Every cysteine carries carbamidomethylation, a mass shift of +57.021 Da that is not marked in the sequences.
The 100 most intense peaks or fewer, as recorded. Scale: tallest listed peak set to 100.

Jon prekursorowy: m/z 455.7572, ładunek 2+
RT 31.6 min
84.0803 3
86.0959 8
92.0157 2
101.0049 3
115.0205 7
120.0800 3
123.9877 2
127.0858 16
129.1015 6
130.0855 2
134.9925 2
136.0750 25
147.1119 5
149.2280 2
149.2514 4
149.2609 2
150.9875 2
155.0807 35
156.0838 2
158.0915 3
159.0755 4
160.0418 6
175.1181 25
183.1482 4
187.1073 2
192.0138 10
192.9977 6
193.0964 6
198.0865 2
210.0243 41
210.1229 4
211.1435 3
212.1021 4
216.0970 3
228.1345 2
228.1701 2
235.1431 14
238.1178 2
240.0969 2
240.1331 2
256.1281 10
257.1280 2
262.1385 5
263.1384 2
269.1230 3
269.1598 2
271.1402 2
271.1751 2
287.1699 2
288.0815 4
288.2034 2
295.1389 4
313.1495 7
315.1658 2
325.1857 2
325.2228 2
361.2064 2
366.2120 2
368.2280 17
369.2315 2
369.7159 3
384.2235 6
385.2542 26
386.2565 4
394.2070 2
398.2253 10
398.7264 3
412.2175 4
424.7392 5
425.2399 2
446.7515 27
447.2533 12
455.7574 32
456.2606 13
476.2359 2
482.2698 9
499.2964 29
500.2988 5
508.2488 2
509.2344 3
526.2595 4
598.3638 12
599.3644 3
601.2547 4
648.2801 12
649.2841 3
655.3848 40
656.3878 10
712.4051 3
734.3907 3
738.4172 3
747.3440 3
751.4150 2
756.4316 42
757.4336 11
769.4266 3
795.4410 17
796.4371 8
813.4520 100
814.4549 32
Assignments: 86.0959: Imm-L/I, 127.0858: a2+, 155.0807: b2+, 156.0838: b2+ iso1, 158.0915: y1-NH3+, 159.0755: int(GT), 175.1181: y1+, 183.1482: int(PL-CO), 198.0865: int(GTG-H2O), 211.1435: int(PL), 212.1021: int(NP), 216.0970: int(GTG), 228.1345: a3+, 238.1178: b3-H2O+, 256.1281: b3+, 271.1402: int(GVN), 271.1751: y2-NH3+, 288.2034: y2+, 295.1389: b4-H2O+, 313.1495: b4+, 315.1658: int(GTGV), 325.1857: int(NPL), 368.2280: y3-NH3+, 369.2315: y3-NH3+ iso1, 369.7159: y7-H2O++, 384.2235: a5+, 385.2542: y3+, 386.2565: y3+ iso1, 394.2070: b5-H2O+, 398.2253: y8-H2O++, 398.7264: y8-H2O++ iso1, 412.2175: b5+, 446.7515: precursor-H2O++, 447.2533: precursor-H2O++ iso1, 455.7574: precursor++, 456.2606: precursor++ iso1, 482.2698: y4-NH3+, 499.2964: y4+, 500.2988: y4+ iso1, 508.2488: b6-H2O+, 509.2344: b6-NH3+, 526.2595: b6+, 598.3638: y5+, 599.3644: y5+ iso1, 655.3848: y6+, 656.3878: y6+ iso1, 738.4172: y7-H2O+, 756.4316: y7+, 757.4336: y7+ iso1, 795.4410: y8-H2O+, 796.4371: y8-H2O+ iso1, 813.4520: y8+, 814.4549: y8+ iso1
Match: PGTGVNPLR 0.99
Mods: none | Molecular formula: C39H67N13O12 | Matched intensity: 73% | Bond coverage: 8 of 8 | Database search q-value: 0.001

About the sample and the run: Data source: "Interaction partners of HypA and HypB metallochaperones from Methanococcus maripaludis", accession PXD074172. The origin of the sample is Methanococcus maripaludis. Conditions of this sample: material: Strep-Tactin affinity-purified protein complexes. The peptides result from digestion with trypsin. Acquired on Orbitrap Fusion Lumos.